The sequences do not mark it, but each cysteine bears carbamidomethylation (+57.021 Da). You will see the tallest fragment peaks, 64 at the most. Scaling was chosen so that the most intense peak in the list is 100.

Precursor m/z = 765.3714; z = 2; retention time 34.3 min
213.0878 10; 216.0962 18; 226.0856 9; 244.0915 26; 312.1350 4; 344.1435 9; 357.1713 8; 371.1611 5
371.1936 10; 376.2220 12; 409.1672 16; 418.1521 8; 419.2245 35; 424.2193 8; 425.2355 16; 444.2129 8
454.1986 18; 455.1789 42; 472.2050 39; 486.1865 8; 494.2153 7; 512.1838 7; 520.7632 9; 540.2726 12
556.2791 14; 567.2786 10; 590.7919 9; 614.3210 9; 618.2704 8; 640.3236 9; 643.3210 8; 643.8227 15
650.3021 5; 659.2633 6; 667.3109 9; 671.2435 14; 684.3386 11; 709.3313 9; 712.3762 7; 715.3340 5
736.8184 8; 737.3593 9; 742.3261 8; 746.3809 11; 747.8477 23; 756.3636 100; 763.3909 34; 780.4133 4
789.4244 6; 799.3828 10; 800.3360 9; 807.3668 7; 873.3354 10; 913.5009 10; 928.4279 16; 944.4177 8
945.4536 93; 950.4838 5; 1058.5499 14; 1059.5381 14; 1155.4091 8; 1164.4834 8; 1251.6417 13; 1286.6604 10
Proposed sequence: QDLDIFNQHSQGK - confident
PTMs: none
Molecular formula: C65H100N20O23
Calculated monoisotopic mass: 1528.7270 Da
Error: +0.8 ppm
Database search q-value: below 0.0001
Precursor neutral mass: 1528.728 Da
Peaks accounted for: 216.0962 is a2+, 226.0856 is b2-H2O+, 244.0915 is b2+, 344.1435 is int(DLD), 357.1713 is b3+, 419.2245 is y4+, 454.1986 is b4-H2O+, 455.1789 is b4-NH3+, 472.2050 is b4+, 520.7632 is y9-H2O++, 556.2791 is y5+, 567.2786 is b5-H2O+, 643.8227 is y11++, 667.3109 is y6-NH3+, 684.3386 is y6+, 715.3340 is b6-NH3+, 756.3636 is parent-H2O++, 928.4279 is y8-NH3+, 945.4536 is y8+, 1058.5499 is y9+, 1286.6604 is y11+

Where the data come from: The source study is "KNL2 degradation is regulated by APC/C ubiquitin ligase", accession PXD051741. Sample from Arabidopsis thaliana. The peptides result from digestion with trypsin. MS instrument: maXis.